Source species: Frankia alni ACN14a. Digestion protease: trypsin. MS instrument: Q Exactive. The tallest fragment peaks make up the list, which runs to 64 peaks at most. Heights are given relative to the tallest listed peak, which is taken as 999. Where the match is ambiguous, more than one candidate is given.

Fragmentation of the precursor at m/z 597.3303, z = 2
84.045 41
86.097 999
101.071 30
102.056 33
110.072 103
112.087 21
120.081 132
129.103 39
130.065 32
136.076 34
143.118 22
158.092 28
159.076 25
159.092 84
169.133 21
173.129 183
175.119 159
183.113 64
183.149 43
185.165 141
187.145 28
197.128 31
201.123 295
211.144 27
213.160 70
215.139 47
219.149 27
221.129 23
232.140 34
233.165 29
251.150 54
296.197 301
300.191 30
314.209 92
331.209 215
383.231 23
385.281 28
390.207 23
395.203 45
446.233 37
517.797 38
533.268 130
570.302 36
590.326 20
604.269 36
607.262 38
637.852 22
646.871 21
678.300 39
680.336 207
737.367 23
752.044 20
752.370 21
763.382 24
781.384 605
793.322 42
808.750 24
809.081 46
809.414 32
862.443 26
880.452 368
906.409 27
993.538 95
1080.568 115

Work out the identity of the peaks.
175.119 is y1 | 232.140 is y2 | 331.209 is y3 | 446.233 is y4 | 533.268 is y5 | 680.336 is y6 | 781.384 is y7 | 880.452 is y8 | 993.538 is y9 | 1080.568 is y10 | 201.123 is b2 | 314.209 is b3 | 158.092 is y1-NH3 | 862.443 is y8-H2O | 183.113 is b2-H2O | 296.197 is b3-H2O | 173.129 is a2 | 185.165 is int. IV-CO | 213.160 is int. IV | 300.191 is int. SIV | 86.097 is imm. L/I | 112.087 is imm. R-NH3 | 120.081 is imm. F

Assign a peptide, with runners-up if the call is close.
ISIVTFSDVGR, probability 99%

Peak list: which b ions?
b2 and b3.

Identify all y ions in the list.
y1, y2, y3, y4, y5, y6, y7, y8, y9 and y10.

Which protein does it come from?
VWFA domain-containing protein (FRAAL5146, Q0RFF8), residues 36 to 46.

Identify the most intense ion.
m/z 86.097 is identified as imm. L/I, representing the immonium ion of leucine or isoleucine.